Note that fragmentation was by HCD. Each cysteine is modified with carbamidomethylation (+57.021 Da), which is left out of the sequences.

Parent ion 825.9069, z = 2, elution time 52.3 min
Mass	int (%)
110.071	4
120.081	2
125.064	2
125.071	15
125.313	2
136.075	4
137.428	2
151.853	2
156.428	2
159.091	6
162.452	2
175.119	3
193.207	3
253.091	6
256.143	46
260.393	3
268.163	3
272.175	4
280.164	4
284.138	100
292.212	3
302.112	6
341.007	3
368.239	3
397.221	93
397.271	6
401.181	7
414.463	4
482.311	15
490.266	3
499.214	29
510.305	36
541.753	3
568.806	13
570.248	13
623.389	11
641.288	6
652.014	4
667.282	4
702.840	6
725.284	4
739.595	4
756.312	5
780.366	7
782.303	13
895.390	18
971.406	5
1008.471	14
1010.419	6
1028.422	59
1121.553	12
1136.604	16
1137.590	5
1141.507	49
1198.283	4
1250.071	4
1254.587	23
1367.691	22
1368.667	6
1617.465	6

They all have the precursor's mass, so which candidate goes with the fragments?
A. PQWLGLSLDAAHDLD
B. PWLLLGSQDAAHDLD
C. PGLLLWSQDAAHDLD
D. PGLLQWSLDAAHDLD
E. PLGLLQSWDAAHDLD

Option: B; peptide: PWLLLGSQDAAHDLD.

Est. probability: 0.99
Ions assigned: H immonium 110.071, W immonium 159.091, internal HD 253.091, a_2 256.143, b_2 284.138, b_3 397.221, a_4 482.311, y_4 499.214, b_4 510.305, y_5 570.248, b_5 623.389, y_6 641.288, b_13++ 702.840, y_7 756.312, y_9 971.406, y_10-H2O 1010.419, y_10 1028.422, y_11 1141.507, y_12 1254.587